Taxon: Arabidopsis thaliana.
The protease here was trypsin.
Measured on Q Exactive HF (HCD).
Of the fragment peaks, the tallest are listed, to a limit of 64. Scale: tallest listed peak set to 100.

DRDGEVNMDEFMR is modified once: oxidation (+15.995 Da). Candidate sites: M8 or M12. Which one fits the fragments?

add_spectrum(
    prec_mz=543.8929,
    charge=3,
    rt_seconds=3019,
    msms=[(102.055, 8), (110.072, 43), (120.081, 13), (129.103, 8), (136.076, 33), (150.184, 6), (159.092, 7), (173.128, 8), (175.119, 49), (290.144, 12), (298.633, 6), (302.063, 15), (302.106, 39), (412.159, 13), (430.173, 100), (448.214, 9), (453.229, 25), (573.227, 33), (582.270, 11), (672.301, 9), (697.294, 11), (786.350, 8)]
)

Assigned site M8: DRDGEVNM(+15.99)DEFMR. Evidence: y3 at 453.229, y4 at 582.270 and y5 at 697.294. Fits M8. Does not fit M12.

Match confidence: 0.99
Assigned peaks: imm(E) (102.055), imm(F) (120.081), y1 (175.119), y3 (453.229), b5 (573.227), y4 (582.270), b6 (672.301), y5 (697.294), b7 (786.350)